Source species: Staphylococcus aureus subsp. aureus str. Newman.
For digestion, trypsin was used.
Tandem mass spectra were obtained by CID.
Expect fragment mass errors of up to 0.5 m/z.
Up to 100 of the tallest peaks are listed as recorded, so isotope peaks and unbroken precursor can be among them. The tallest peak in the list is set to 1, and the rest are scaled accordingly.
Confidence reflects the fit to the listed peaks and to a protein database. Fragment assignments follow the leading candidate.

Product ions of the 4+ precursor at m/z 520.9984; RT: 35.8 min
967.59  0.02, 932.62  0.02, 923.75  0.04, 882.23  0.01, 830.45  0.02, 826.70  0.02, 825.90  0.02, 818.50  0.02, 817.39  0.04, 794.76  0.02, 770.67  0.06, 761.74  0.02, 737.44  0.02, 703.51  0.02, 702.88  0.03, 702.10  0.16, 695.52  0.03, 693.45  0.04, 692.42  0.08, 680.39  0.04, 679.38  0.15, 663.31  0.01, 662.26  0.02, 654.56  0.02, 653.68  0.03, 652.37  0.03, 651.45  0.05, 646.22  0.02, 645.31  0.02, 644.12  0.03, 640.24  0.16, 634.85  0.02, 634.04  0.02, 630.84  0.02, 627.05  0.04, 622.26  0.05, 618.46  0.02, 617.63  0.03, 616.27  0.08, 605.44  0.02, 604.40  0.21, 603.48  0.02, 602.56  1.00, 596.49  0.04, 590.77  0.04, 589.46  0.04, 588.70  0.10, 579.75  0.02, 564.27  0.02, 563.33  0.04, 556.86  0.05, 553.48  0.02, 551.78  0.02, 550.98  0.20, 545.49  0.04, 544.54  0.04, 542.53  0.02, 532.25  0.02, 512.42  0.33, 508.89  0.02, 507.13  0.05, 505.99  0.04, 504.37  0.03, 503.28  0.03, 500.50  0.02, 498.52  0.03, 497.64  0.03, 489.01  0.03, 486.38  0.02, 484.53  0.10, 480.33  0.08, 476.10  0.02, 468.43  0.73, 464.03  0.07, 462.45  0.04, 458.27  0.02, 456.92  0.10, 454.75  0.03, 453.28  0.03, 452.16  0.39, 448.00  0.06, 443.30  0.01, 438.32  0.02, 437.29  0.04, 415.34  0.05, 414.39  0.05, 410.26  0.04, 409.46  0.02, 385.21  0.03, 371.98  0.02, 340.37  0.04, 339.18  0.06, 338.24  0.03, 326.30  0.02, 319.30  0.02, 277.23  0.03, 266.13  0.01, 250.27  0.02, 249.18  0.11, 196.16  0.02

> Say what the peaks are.
ion	m/z
y5	563.33
y6 +E	692.42
y12^2	702.10
y12^3	468.43
y15^3 +HQH	602.56
b2 +YL	277.23
b3 +H	414.39
b5 +QH	679.38
a2	249.18
y14-H2O^3 or y14-NH3^3	550.98
y10^2 or b14^3	588.70
y5+i	564.27
b5+i	680.39
y6+i	693.45

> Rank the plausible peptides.
* YLHQHPELSFHEDETAK - confident, 99%

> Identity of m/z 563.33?
At m/z 563.33 the ion is y5, which denotes the last 5 residues (DETAK), charge 1+.

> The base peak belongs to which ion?
Peak at m/z 602.56, assigned y15^3: the last 15 residues (HQHPELSFHEDETAK), charge 3+.

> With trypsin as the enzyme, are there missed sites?
Zero missed sites.

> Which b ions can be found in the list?
b2, b3 and b5.